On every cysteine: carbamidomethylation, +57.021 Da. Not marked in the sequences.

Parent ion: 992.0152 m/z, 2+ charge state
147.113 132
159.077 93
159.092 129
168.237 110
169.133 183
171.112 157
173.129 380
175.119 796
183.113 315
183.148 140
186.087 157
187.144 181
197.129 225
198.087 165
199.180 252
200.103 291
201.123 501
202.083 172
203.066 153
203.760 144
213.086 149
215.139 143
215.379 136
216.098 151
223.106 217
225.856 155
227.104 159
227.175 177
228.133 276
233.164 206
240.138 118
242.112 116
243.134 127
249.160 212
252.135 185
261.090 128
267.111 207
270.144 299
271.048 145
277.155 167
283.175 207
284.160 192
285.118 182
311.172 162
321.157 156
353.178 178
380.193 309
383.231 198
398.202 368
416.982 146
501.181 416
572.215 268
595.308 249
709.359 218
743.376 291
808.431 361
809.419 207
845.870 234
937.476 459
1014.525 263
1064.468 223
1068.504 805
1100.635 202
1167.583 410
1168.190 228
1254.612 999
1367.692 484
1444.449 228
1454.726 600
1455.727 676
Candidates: {"LGGTSLSLSVMEVNSGIYR": "very high, 99%"}
Formula: C85H143N23O29S | Monoisotopic mass: 1982.0143 Da | Backbone bonds with an ion: 12 of 18 | Protein: Heat shock 70 kDa protein 14 (HSPA14, Q0VDF9) | Organism: Homo sapiens | Neutral mass: 1982.016 Da | Order not fixed by the main ion series: L1-G2, T4-L6, S15-Y18
Fragment ions:
175.119: y1
595.308: y5
709.359: y6
808.431: y7
937.476: y8
1068.504: y9
1167.583: y10
1254.612: y11
1367.692: y12
1454.726: y13
171.112: b2
228.133: b3
321.157: y2-NH3
311.172: b4-H2O
398.202: b5-H2O
198.087: int. GGT-H2O
216.098: int. GGT
1455.727: y13 M+1

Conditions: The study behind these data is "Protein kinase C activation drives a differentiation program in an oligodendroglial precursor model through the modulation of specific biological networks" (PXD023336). Sample: Homo sapiens. The sample: strain: MO3.13 oligodendroglial cell line; material: cells; treatment: untreated control; medium: DMEM high glucose with 10% FBS. Digestion was done with trypsin. Instrument used: Q Exactive. Fragmentation used: HCD.